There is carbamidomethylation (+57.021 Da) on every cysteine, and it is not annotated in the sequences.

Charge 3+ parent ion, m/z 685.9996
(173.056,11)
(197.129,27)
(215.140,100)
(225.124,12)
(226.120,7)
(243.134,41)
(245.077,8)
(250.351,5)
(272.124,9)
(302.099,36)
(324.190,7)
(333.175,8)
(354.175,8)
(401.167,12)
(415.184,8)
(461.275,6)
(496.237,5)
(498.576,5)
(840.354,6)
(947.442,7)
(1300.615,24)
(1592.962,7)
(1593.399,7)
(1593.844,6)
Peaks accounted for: 173.06 is int. GD; 215.14 is a2; 225.12 is b2-H2O; 226.12 is int. PGA; 243.13 is b2; 245.08 is int. DE; 272.12 is int. VGD; 302.10 is int. GDE; 324.19 is b3-H2O; 333.18 is y3; 354.18 is int. PGAQ; 401.17 is int. VGDE; 415.18 is int. GDEI; 461.28 is y4; 496.24 is b5-H2O; 947.44 is y9; 1300.62 is y13
Putative peptide: ELVGDEIPGAQGQEGDKGEK (strong)
Calculated monoisotopic mass: 2054.9756 Da | Mass error: +0.6 ppm | From protein: CN hydrolase domain-containing protein (SMACR_04139, A0A8S8ZP07) | Location: 101-120 | Neutral mass: 2054.977 Da

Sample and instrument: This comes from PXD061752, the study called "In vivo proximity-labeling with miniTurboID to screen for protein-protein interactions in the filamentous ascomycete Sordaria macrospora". The sample was taken from Sordaria macrospora. Sample details: material: mycelium, biotin affinity-enriched proteins; medium: Biomalt maize medium. enzyme=trypsin. The instrument used was Q Exactive HF. Fragments with a clear isotope pattern were recalculated as singly charged ions.